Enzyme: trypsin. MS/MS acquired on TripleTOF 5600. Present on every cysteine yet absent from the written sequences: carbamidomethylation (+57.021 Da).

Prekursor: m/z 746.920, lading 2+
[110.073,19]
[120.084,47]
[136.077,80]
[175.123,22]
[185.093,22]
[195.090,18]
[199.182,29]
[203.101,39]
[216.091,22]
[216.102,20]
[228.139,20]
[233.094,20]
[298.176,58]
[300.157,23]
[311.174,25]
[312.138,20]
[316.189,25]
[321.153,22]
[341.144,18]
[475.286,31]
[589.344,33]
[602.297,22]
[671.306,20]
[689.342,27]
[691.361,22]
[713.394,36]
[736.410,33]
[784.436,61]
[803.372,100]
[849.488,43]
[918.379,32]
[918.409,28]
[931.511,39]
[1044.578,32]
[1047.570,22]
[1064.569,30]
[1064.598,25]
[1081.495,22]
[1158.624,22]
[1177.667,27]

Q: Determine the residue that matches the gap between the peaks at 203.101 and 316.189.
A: Here the gap is 113.088, a match for leucine or isoleucine (L/I) with its residue mass of 113.084.

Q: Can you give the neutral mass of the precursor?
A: From (m/z − 1.00728) × 2 we get 1491.825 Da.

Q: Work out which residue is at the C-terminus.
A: K = lysine.

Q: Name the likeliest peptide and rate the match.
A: TTLINTLFNTNLK, 99%

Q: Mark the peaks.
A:
298.18	b3-H2O
120.08	imm. F
849.49	y7
203.10	b2
589.34	y10²⁺
736.41	y6
475.29	y4
1064.57	y9
1177.67	y10
316.19	b3
1047.57	y9-NH3
185.09	b2-H2O

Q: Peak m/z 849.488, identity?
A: m/z 849.488 = y7; the last 7 residues (LFNTNLK), charge 1+.

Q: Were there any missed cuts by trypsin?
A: No, none.

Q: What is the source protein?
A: Septin-14 (Septin14, Q9DA97), residues 65 to 77.